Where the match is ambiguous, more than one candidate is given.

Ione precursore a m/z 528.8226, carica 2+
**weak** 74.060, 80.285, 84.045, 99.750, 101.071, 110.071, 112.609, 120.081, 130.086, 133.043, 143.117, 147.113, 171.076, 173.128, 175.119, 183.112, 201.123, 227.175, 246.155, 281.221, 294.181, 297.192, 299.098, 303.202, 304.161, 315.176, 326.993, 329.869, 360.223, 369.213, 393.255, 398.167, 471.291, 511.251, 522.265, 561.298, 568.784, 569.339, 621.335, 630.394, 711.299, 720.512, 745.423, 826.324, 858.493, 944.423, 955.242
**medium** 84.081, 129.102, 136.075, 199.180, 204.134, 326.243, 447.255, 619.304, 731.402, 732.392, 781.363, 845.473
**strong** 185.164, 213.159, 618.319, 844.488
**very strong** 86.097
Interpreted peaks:
147.113  y1 +K
204.134  y2 +G
303.202  y3 +V
360.223  y4 +G
447.255  y5 +S
561.298  y6 +N
618.319  y7 +G
731.402  y8 +L
844.488  y9 +L
213.159  b2 +VL
326.243  b3 +L
129.102  y1-H2O
130.086  y1-NH3
185.164  a2
199.180  internal-LL-CO
227.175  internal-LL
84.081  imm. K-NH3
86.097  imm. L/I
Candidate peptides: {"VLLLGNSGVGK": 0.99}
Molecular formula: C47H85N13O14; Precursor error: -3.1 ppm; Bonds covered: 9 of 10; Protein: Putative rabb and C (A0A3Q0KGU5); Location: 84-94; Taxon: Schistosoma mansoni; Order not fixed by the main ion series: V1-L2

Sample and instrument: organism=Schistosoma mansoni. Sample conditions: material: esophageal fragment of adult worm; time: adult, 45 days after mouse infection. Proteins were digested with trypsin. Data were collected on Q Exactive HF.